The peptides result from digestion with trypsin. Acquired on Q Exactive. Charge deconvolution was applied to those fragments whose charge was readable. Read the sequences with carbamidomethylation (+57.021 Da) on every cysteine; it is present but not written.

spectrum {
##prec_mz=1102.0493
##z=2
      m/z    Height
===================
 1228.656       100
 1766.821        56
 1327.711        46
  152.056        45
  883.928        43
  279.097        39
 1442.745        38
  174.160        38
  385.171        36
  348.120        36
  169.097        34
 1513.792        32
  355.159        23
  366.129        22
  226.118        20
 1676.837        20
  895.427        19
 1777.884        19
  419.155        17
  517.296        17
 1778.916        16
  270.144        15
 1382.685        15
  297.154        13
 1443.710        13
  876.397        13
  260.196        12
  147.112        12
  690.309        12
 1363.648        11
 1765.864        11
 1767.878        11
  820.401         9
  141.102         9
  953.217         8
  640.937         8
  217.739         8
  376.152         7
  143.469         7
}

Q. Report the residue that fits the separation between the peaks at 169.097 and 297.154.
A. Difference 128.057, in line with glutamine (Q) (residue mass 128.059).

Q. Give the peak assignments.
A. 147.11 y_1 | 260.20 y_2 | 517.30 y_4 | 1228.66 y_11 | 1327.71 y_12 | 1442.75 y_13 | 1513.79 y_14 | 1676.84 y_15 | 1777.88 y_16 | 169.10 b_2 | 297.15 b_3 | 690.31 b_6 | 141.10 a_2 | 226.12 int. PQ | 355.16 int. PQE

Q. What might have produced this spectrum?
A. APQETYADVGGLDQQIQEIK - 0.99

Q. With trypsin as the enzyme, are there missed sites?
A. No, none.

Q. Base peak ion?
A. For m/z 1228.656, the assignment is y_11: the last 11 residues (GGLDQQIQEIK), charge 1+.